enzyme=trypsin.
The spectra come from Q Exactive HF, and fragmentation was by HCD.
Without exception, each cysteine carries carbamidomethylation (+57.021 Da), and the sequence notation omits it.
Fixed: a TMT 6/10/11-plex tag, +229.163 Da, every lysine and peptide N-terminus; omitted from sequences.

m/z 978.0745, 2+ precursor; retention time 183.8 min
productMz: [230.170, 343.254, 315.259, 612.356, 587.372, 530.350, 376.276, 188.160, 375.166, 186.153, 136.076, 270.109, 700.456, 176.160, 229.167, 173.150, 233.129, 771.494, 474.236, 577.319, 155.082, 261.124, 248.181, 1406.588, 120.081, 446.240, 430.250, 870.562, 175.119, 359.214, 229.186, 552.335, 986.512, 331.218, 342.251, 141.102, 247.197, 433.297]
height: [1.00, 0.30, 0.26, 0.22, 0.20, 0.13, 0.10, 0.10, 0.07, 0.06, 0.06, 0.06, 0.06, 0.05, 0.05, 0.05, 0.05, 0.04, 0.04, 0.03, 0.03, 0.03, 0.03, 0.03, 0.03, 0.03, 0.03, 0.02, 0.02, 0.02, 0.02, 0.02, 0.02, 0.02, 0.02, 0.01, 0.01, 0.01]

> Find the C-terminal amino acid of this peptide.
K (lysine).

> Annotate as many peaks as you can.
y1 at 376.276, y2 at 433.297, y3 at 530.350, y4 at 587.372, y5 at 700.456, y6 at 771.494, y7 at 870.562, b1 at 343.254, b4 at 612.356, b7 at 986.512, a1 at 315.259, internal PG at 155.082, internal PY-CO at 233.129, internal PY at 261.124, internal PGD at 270.109, internal PYN at 375.166, internal PYNV at 474.236, Y immonium at 136.076, tag ion at 230.170

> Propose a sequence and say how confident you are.
* LPGDPYNVVALGPGK: very high

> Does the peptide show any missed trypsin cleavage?
No, none.

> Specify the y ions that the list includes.
y1, y2, y3, y4, y5, y6 and y7.

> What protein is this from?
Photosynthesis system II assembly factor Ycf48/Hcf136-like domain-containing protein (EMIHUDRAFT_425813, R1FSS4), residues 175 to 189 (other genes whose proteins hold it: 2).